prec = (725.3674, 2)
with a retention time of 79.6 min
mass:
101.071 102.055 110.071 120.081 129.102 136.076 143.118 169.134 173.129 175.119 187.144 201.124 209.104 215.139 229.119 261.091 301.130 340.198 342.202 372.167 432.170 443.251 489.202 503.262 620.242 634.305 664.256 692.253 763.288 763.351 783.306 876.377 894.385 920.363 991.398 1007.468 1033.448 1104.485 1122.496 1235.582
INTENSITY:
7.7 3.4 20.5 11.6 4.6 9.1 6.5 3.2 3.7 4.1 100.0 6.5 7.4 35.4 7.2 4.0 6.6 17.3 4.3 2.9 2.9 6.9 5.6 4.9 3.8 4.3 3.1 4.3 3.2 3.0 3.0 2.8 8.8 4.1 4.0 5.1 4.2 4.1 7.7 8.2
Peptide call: TIIDIMEMYHAL 90%
Chemical formula: C65H104N14O19S2
Precursor mass error: +11.0 ppm
Backbone bonds with an ion: 8 of 11
Specificity: one end was not made by the enzyme
Order taken from the database: T1-I2, H10-L12
Peaks accounted for:
102.06,imm(E)
110.07,imm(H)
136.08,imm(Y)
187.14,a_2
201.12,internal ID-CO
209.10,internal HA
215.14,b_2
229.12,internal ID
261.09,internal ME
301.13,internal YH
340.20,y_3
342.20,internal IID
372.17,internal YHA
432.17,internal MYH
443.25,b_4
489.20,internal DIME
503.26,y_4
634.31,y_5
763.35,y_6
876.38,y_7-H2O
894.39,y_7
1007.47,y_8
1104.49,y_9-H2O
1122.50,y_9
1235.58,y_10

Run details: Proteolysis: trypsin. Fragmentation method: HCD.